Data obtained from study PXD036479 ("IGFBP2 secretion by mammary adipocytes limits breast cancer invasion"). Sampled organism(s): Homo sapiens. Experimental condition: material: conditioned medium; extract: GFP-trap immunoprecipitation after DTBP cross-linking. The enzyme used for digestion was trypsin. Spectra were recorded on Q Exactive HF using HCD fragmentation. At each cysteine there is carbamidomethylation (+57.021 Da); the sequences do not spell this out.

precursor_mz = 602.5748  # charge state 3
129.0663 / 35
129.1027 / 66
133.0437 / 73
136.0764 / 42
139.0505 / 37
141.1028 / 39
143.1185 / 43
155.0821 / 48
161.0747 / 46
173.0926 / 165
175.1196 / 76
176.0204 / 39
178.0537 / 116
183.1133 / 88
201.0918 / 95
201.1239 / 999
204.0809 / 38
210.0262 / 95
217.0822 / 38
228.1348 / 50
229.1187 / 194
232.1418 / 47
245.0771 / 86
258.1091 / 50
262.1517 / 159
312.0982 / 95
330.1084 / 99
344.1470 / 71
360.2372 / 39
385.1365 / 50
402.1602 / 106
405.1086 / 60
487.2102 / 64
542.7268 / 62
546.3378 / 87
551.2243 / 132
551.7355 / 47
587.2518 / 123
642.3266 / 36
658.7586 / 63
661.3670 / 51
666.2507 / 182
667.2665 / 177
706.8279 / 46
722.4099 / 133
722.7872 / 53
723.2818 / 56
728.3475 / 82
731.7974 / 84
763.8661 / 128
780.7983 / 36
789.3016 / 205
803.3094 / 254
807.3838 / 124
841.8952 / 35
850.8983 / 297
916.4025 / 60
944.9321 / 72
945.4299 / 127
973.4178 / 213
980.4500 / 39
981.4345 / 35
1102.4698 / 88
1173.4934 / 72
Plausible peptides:
- DLDECAEGLHDCESR 99%
Modified residues: only the fixed ones
Mass error: +1.8 ppm
Matched intensity: 59%
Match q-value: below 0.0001
Protein: Fibrillin-2 (FBN2, P35556)
Location: 2294-2308
Measured neutral mass: 1804.703 Da
Stretches of unproven order: D1-L2, C12-E13
Fragment assignments: 133.0437 (C(cam) immonium), 175.1196 (y1), 201.1239 (a2), 217.0822 (int(ES)), 229.1187 (b2), 245.0771 (int(DE)), 258.1091 (int(AEG)), 262.1517 (y2), 344.1470 (b3), 402.1602 (y6^2), 405.1086 (int(DEC)), 487.2102 (y8^2), 542.7268 (y9-H2O^2), 551.2243 (y4), 551.7355 (y9^2), 587.2518 (y10^2), 658.7586 (y11-NH3^2), 666.2507 (y5), 667.2665 (y11^2), 722.7872 (y12-H2O^2), 723.2818 (y12-NH3^2), 731.7974 (y12^2), 780.7983 (y13-NH3^2), 789.3016 (y13^2), 803.3094 (y6), 916.4025 (y7), 973.4178 (y8), 1102.4698 (y9), 1173.4934 (y10)